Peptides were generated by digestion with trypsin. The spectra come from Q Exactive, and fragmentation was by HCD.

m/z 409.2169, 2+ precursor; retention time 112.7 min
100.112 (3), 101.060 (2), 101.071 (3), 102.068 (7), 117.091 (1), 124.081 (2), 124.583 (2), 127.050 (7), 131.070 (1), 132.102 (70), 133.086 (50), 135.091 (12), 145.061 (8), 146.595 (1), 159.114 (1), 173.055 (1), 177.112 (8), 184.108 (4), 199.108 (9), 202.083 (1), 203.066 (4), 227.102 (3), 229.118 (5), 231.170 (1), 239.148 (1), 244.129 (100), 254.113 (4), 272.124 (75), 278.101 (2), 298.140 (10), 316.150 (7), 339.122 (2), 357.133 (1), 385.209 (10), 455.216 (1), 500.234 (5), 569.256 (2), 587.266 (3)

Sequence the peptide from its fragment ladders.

The precursor ion at m/z 409.2169 carries charge 2+, so its neutral mass is 816.419 Da.

b ions in order from the N-terminus, measured from a proton (1.007):
b1 173.055: +172.048 = D with the terminal +57.02
b2 272.124: +99.069 = V
b3 385.209: +113.085 = L/I
b4 500.234: +115.025 = D
b5 587.266: +87.032 = S
(MH+ - H2O) less the final b ion: 212.15 = tentatively L/I + V, order unknown

These singly charged ions give only part of the sequence: [+57.0215]-DVLDS<212.15>. L stands for leucine or isoleucine, which have the same mass.

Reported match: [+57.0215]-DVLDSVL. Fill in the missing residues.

The gap of 212.15 is VL, calculated 212.152.
The whole peptide comes to 816.423 Da, against 816.419 measured.

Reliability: strong
Identified fragments: y1 132.102, y2 231.170, b1 173.055, b2 272.124, b3 385.209, b4 500.234, b5 587.266, b2-H2O 254.113, b5-H2O 569.256, a1 145.061, a2 244.129, internal DS 203.066, internal LD 229.118, internal LDS-H2O 298.140, internal LDS 316.150